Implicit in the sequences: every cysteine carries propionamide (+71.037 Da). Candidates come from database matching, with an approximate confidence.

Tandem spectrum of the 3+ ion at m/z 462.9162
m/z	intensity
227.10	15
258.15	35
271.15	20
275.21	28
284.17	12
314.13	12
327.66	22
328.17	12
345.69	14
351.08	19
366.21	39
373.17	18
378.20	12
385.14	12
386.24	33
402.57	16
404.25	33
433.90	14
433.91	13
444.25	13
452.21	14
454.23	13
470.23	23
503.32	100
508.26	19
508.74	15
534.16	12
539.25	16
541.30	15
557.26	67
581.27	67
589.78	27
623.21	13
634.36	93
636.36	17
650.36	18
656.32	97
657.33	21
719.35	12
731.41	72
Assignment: SPEKDVPMVEKK
Confidence: 99%
Other possibilities: none found
Modified residues: none
Chemical formula: C60H103N15O20S
Monoisotopic mass: 1385.7225 Da
Precursor error: +3.1 ppm
Bond coverage: 8 of 11
From protein: AP-3 complex subunit delta-1 (AP3D1, O14617)
Fragment assignments: {"y2": 275.21, "y3": 404.25, "y4": 503.32, "y5": 634.36, "y6": 731.41, "y6^2": 366.21, "y11^2": 650.36, "y11^3": 433.90, "b3": 314.13, "b5": 557.26, "b6": 656.32, "y3-H2O": 386.24, "b5-H2O": 539.25, "int PE": 227.10, "int EK": 258.15, "int VPM": 328.17, "int EKD": 373.17, "int PEKD": 470.23}

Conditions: Sample species: Homo sapiens. Protein cleavage by trypsin. The measurements were made on timsTOF Pro.